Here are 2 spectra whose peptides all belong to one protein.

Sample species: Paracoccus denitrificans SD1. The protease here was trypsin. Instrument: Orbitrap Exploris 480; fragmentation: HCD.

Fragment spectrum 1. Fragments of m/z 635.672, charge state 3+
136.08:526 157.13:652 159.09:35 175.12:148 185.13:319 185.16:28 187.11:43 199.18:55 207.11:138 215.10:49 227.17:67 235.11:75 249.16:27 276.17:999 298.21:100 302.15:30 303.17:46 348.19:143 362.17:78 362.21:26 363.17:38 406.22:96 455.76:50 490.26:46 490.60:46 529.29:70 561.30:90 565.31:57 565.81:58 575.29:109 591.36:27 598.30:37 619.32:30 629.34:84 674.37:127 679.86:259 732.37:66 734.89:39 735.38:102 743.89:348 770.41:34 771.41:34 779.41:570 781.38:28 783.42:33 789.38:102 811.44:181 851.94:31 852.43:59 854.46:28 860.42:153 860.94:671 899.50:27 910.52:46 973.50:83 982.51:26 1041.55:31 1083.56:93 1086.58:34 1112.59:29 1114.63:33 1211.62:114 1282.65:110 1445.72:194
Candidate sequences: {"AIYAQTQAGLRPMLDTR": "confident, 99%"}
Peak annotations: y1 (175.12) | y2 (276.17) | y6 (732.37) | y10²⁺ (565.31) | y11²⁺ (629.34) | y12²⁺ (679.86) | y13²⁺ (743.89) | y14²⁺ (779.41) | y15²⁺ (860.94) | b2 (185.13) | b3 (348.19) | y9-NH3 (1041.55) | y10-NH3 (1112.59) | y13-H2O²⁺ (734.89) | y13-NH3²⁺ (735.38) | y14-H2O²⁺ (770.41) | y15-H2O²⁺ (851.94) | y15-NH3²⁺ (852.43) | a2 (157.13) | int YA-CO (207.11) | int YA (235.11) | int YAQ (363.17) | Y immonium (136.08) | y10²⁺+i (565.81)

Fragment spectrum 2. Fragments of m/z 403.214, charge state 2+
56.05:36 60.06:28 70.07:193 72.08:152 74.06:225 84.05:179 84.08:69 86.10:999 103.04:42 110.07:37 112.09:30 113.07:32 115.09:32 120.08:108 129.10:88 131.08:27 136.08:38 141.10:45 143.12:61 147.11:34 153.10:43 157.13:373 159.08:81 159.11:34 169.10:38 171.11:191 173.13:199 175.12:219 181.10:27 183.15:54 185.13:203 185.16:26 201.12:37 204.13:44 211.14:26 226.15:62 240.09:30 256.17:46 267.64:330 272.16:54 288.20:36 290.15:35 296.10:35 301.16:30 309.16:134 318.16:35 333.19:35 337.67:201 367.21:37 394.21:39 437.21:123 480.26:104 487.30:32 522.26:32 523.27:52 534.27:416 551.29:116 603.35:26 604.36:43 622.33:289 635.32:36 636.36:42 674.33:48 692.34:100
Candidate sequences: {"LGTPFDR": "confident, 99%"}
Peak annotations: y1 (175.12) | y2 (290.15) | y3 (437.21) | y4 (534.27) | y4²⁺ (267.64) | y5 (635.32) | y5²⁺ (318.16) | y6 (692.34) | b2 (171.11) | b3 (272.16) | y5-H2O²⁺ (309.16) | y6-H2O (674.33) | y6-H2O²⁺ (337.67) | b2-H2O (153.10) | a2 (143.12) | precursor-H2O²⁺ (394.21) | int GT-CO (131.08) | int GT (159.08) | P immonium (70.07) | T immonium (74.06) | L/I immonium (86.10) | R-NH3 immonium (112.09) | F immonium (120.08)

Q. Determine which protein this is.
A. L-aspartate oxidase (Pden_4431, A1BAF1).

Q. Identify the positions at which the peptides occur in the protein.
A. LGTPFDR (98-104), AIYAQTQAGLRPMLDTR (286-302).

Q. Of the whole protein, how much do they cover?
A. A total of 24 of 521 residues (5%).